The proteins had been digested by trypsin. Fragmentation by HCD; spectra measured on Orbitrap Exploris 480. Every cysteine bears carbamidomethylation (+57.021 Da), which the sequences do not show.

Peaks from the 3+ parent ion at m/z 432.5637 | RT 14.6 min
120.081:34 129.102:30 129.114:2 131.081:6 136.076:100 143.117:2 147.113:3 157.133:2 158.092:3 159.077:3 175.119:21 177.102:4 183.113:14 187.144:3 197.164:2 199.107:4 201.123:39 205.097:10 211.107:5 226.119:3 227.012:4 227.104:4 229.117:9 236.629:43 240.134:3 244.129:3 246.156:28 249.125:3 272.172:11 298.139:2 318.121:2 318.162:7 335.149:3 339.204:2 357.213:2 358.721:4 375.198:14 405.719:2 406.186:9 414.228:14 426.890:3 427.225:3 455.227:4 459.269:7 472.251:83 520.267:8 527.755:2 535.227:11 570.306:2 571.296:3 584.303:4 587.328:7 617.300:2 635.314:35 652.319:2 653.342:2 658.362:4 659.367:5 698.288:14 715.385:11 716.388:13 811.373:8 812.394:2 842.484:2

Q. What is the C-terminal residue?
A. R (arginine).

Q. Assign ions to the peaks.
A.
| m/z | ion |
|---|---|
| 129.114 | immonium R |
| 136.076 | immonium Y |
| 158.092 | y1-NH3 |
| 175.119 | y1 |
| 318.121 | y2-NH3 |
| 335.149 | y2 |
| 339.204 | b3-H2O |
| 357.213 | b3 |
| 406.186 | y3 |
| 426.890 | parent-NH3+++ |
| 427.225 | parent-NH3+++ isotope |
| 527.755 | y8++ |
| 535.227 | y4 |
| 584.303 | y9++ |
| 698.288 | y5 |
| 811.373 | y6 |

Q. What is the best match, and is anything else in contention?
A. KLDKLYEACR - very strong
Another precursor seems to contribute: FGAQNVAR (2+, m/z 431.73): b2 205.097, y2 246.156, y4 459.269, y5 587.328, b6 617.300, y6 658.362, y7 715.385